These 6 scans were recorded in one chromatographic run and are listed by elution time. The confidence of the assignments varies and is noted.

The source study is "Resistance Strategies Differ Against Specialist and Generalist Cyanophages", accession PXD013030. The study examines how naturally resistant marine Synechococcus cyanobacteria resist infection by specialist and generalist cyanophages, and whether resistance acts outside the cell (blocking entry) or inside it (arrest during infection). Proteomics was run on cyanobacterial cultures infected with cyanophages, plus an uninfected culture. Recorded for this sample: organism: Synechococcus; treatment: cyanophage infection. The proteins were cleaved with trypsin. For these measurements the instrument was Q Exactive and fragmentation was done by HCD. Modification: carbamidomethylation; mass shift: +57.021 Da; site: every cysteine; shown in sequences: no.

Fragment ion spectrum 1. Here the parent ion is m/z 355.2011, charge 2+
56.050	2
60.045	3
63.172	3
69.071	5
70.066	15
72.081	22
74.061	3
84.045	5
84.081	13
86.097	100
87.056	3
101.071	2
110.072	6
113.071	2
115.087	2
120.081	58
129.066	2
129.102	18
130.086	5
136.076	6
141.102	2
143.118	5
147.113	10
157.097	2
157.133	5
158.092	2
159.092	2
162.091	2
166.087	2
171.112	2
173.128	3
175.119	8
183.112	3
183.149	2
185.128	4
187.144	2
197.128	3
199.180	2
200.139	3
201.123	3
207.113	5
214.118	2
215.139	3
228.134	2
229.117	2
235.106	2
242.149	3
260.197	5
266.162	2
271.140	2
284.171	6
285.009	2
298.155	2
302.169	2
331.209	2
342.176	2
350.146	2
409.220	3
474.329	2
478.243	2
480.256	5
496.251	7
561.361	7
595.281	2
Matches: none found

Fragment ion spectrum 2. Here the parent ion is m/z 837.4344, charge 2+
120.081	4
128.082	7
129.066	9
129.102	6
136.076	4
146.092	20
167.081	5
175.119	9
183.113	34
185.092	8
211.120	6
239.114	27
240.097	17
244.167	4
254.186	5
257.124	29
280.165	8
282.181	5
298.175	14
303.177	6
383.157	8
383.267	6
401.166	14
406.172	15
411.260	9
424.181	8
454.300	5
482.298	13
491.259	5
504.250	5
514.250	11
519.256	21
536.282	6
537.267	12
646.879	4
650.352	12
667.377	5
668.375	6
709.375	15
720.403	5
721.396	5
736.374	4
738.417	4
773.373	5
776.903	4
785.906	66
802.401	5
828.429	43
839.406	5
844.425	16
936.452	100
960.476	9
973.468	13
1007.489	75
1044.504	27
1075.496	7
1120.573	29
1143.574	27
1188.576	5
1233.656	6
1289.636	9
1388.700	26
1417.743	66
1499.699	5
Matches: not identified

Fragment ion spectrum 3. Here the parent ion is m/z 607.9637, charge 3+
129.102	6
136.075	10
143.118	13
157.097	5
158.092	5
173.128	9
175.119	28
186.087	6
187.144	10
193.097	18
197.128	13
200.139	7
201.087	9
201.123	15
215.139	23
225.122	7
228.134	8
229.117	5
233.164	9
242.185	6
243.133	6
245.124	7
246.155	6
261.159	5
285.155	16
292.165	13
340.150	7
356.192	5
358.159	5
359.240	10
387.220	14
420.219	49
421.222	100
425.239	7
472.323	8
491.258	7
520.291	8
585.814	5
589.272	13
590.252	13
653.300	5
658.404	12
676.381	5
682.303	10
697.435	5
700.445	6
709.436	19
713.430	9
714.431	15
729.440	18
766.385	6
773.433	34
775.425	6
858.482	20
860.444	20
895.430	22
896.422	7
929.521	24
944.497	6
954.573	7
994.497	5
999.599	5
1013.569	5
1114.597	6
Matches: unknown
Part of the spectrum fits: VGQAEAWLLAR (2+), giving b2+ 157.097, y1+ 175.119, y2+ 246.155, b3+ 285.155, b4+ 356.192, y3+ 359.240, y4+ 472.323, y5+ 658.404, y6+ 729.440, y7+ 858.482, y8+ 929.521, y10+ 1114.597

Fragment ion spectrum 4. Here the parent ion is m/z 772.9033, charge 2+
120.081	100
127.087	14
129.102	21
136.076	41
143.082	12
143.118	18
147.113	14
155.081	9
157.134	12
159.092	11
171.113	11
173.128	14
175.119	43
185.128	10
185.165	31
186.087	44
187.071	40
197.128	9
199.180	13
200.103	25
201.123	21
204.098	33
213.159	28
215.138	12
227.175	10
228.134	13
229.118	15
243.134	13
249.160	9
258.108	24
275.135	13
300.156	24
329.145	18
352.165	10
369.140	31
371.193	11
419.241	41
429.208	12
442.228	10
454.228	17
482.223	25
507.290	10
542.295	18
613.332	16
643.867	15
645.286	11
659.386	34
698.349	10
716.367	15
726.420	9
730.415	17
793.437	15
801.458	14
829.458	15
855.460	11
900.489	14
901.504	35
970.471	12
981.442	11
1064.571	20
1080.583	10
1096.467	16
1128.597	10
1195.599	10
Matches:
  LVMDGSLIALDAAAQG	90%
Modifications: none
Calculated mass: 1543.7916 Da
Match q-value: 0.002
Identified fragments: [(185.165, "a2+"), (186.087, "y2-H2O+"), (187.071, "y2-NH3+"), (204.098, "y2+"), (213.159, "b2+"), (258.108, "y3-NH3+"), (275.135, "y3+"), (300.156, "internal ALD"), (329.145, "y4-NH3+"), (371.193, "internal ALDA"), (698.349, "b7-H2O+"), (716.367, "b7+"), (801.458, "a8+"), (829.458, "b8+"), (900.489, "b9+"), (1128.597, "b11+")]

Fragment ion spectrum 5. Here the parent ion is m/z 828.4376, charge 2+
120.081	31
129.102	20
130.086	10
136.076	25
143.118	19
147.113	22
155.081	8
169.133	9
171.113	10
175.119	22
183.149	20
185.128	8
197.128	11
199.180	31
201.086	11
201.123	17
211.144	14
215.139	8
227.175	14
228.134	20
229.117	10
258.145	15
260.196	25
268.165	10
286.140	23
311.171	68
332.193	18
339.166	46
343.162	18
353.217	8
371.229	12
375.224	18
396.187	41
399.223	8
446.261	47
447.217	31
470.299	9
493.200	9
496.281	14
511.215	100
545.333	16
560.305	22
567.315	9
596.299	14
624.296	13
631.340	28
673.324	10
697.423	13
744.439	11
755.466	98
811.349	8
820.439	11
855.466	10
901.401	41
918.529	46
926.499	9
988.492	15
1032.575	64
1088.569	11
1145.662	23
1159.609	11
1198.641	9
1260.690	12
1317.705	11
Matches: unidentified

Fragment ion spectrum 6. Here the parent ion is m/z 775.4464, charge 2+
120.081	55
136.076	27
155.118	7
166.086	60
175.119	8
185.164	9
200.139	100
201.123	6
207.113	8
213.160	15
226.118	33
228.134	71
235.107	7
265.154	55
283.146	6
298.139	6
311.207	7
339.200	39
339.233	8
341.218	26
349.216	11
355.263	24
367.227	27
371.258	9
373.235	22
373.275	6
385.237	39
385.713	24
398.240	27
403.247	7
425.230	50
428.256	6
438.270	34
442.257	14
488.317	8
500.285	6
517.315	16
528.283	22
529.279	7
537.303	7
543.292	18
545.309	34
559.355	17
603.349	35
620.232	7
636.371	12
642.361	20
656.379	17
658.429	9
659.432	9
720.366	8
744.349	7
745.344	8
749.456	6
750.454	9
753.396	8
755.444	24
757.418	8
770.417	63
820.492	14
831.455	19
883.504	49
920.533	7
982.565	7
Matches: no reliable match